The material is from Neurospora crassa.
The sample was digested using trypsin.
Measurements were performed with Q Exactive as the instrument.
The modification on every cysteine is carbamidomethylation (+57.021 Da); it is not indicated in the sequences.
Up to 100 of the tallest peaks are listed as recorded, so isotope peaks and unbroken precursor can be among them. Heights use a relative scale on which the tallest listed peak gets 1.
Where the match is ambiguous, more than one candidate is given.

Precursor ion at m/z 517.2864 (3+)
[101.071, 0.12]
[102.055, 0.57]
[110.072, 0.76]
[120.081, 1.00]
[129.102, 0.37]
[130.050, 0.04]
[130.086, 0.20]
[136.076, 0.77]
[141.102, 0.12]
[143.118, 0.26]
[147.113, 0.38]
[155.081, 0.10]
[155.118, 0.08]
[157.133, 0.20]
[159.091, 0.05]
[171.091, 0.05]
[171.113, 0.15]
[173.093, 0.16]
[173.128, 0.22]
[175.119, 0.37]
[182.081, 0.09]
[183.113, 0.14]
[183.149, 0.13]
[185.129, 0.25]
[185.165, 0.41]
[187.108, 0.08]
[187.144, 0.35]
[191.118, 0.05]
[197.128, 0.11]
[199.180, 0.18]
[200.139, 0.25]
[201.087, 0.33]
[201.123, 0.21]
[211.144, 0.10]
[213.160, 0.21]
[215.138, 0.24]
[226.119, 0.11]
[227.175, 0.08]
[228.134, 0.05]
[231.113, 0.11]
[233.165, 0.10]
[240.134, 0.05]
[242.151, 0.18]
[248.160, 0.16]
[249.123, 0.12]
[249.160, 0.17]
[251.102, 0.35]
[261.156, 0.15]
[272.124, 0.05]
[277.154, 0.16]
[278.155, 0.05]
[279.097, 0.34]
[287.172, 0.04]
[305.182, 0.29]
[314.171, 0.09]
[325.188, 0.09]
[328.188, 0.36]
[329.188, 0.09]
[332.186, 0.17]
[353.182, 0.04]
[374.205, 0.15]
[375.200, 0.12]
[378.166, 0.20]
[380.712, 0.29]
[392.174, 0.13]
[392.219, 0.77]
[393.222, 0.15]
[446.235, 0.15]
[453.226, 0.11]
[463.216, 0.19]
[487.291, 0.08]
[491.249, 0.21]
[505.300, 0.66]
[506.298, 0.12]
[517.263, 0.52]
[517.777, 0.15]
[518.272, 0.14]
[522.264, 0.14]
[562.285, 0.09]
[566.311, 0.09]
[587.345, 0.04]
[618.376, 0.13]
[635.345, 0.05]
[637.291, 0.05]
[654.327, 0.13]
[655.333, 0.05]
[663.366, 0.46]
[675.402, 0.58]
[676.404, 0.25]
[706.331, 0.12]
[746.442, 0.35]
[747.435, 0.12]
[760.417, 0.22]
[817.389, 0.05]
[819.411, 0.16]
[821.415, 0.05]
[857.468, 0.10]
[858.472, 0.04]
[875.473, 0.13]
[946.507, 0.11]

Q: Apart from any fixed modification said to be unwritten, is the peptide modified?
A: No modifications to list.

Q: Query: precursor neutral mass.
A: First m/z − 1.00728, then × 3: 1548.837 Da.

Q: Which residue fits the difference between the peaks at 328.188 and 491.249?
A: Measured gap 163.061 versus residue mass 163.063: a match to tyrosine (Y).

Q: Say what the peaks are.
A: {"147.11": "y1 +K", "248.16": "y2 +T", "305.18": "y3 +G", "392.22": "y4 +S", "505.30": "y5 +I", "618.38": "y6 +L", "675.40": "y7 +G", "746.44": "y8 +A", "875.47": "y9 +E", "946.51": "y10 +A", "213.16": "b2 +IV", "328.19": "b3 +D", "491.25": "b4 +Y", "129.10": "y1-H2O", "130.09": "y1-NH3", "287.17": "y3-H2O", "374.21": "y4-H2O", "487.29": "y5-H2O", "857.47": "y9-H2O", "185.17": "a2", "242.15": "internal AGL", "272.12": "internal AEA", "314.17": "internal LAE", "378.17": "internal VDY", "463.22": "internal DYLA", "102.06": "Imm-E", "136.08": "Imm-Y", "329.19": "b3 iso1", "393.22": "y4 iso1", "676.40": "y7 iso1", "858.47": "y9-H2O iso1"}

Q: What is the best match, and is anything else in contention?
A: IVDYLAEAGLISGTK - secure

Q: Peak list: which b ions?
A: b2, b3 and b4.